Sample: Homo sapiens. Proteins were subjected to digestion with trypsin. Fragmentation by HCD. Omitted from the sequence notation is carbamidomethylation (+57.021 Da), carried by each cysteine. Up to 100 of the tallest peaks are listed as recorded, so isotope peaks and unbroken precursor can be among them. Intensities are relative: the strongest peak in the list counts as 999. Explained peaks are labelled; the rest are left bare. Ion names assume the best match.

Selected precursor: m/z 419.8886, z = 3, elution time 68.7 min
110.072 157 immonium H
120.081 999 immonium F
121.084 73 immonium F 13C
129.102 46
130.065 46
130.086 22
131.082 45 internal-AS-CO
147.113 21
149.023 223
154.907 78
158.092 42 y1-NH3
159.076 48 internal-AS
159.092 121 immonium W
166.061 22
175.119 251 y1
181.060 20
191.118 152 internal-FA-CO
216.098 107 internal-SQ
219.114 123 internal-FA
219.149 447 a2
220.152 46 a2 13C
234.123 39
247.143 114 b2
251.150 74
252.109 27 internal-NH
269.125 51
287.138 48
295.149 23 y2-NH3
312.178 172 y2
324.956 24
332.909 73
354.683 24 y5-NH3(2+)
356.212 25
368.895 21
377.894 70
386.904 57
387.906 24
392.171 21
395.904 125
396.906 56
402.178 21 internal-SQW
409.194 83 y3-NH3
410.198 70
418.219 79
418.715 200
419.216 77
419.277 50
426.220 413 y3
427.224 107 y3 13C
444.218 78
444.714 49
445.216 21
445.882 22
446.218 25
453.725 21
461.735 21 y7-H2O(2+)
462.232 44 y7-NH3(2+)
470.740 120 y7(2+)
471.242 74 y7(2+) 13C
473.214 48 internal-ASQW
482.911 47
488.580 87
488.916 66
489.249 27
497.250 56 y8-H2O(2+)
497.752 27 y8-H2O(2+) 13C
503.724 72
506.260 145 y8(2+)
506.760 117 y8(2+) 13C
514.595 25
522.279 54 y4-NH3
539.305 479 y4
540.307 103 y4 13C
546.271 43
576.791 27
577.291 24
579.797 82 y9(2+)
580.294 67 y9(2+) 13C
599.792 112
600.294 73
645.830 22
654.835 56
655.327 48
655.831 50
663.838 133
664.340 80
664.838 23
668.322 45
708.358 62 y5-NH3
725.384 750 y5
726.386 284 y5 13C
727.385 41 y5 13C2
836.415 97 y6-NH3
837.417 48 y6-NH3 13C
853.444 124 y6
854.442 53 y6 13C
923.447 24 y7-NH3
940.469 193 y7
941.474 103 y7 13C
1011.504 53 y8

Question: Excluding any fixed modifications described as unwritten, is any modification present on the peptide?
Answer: No, nothing to report.

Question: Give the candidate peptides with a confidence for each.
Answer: VFASQWLNHR
Estimated confidence: 0.99
Could also be: none found